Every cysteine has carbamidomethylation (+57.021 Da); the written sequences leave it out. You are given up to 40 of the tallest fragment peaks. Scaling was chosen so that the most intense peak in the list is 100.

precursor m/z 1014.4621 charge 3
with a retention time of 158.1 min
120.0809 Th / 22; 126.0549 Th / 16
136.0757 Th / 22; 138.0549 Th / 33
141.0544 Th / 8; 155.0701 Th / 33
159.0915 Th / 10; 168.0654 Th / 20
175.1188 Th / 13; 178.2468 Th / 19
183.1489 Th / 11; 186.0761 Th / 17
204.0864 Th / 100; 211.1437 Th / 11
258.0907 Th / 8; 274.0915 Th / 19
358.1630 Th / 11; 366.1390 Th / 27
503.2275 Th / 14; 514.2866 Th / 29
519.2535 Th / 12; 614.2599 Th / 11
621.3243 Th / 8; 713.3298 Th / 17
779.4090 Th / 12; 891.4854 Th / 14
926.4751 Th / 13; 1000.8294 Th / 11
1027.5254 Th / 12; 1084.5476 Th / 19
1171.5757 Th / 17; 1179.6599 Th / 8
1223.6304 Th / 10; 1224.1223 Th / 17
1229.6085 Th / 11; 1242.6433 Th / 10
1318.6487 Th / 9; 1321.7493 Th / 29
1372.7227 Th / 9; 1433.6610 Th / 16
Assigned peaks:
y1 +R: 175.1188
y4 +NTE: 519.2535
y6 +FI: 779.4090
y7 +F: 926.4751
y8 +T: 1027.5254
y9 +G: 1084.5476
y10 +S: 1171.5757
y11 +F: 1318.6487
y12 +D: 1433.6610
b6: 614.2599
b7 +V: 713.3298
immonium F: 120.0809
immonium Y: 136.0757
ID: CDPGLAVGYDEFNAVDFSGTFFINTER (prob. 90%)
Elemental formula: C136H193N33O45S; Cleavages seen: 11 of 26; Protein's organism: Homo sapiens; Residues whose order the peaks leave open: C1-A6, G8-V15, F22-I23, N24-E26

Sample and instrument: Material from Homo sapiens was analysed. Conditions of this sample: material: intervertebral disc; extract: 4M guanidine hydrochloride extract, tryptic peptides; fraction: high pH reversed-phase fraction 2. Protease for the digest: trypsin. Precursors were fragmented using HCD; instrument: Orbitrap Fusion Lumos.